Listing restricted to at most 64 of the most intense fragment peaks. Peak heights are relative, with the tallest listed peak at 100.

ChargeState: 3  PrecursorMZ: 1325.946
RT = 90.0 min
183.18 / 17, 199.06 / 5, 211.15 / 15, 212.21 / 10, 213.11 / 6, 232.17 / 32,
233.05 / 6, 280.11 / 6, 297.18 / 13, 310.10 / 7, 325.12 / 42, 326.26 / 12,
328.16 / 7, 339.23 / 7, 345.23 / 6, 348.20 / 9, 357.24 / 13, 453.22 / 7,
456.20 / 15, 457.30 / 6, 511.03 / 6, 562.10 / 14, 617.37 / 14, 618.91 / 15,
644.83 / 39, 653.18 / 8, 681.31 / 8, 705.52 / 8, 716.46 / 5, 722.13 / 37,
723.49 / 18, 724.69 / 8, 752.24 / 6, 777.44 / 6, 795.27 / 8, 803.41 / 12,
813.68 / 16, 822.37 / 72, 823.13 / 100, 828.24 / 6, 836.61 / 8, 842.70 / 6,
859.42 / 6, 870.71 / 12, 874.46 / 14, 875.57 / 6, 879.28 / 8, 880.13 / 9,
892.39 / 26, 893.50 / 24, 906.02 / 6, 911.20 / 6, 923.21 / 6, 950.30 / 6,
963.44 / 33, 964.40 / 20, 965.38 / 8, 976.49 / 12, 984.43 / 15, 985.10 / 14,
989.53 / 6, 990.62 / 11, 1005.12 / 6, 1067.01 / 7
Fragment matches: 232.17 y2, 339.23 a4, 562.10 y5, 617.37 b6, 716.46 y15^2+, 722.13 y6, 803.41 b7, 822.37 y17^2+, 859.42 b16^2+, 874.46 b8, 875.57 b8 isotope, 879.28 y18^2+, 892.39 y8, 963.44 y9, 964.40 y9 isotope, 984.43 y20^2+, 989.53 b9, 1005.12 b18^2+
Proposed peptide: GLVPLHWADDDGNPTEQYPLNPN[+0.9840]GSPGGIAGIC[+57.0215]SQDGR (more likely than not, 75%); or GLVPLHWADDDGNPTEQYPLN[+0.9840]PNGSPGGIAGIC[+57.0215]SQDGR (less likely, 5%)

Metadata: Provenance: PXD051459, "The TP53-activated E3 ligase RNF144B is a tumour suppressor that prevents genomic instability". Organism: Mus musculus. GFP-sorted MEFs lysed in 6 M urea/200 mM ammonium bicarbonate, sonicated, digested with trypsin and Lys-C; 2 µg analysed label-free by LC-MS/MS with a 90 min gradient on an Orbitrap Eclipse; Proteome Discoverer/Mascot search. Sample details: material: oncogene-expressing (E1A, HRas G12V) mouse embryonic fibroblasts; genotype: Rnf144b knockdown (shRNA); medium: DMEM with 10% FBS. Proteins were subjected to digestion with trypsin. Instrument = Orbitrap Eclipse; fragmentation = HCD. Expect fragment mass errors of up to 0.5 m/z.